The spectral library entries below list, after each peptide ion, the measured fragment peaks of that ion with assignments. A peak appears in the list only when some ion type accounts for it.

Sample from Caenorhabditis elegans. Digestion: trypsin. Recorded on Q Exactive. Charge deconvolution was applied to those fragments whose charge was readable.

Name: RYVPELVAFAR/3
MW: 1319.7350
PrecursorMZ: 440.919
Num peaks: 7
175.119 331 y1
393.225 83 y3
419.239 320 b3
464.262 721 y4
563.328 174 y5
645.335 999 b5
758.419 260 b6
Estimated probability: 0.99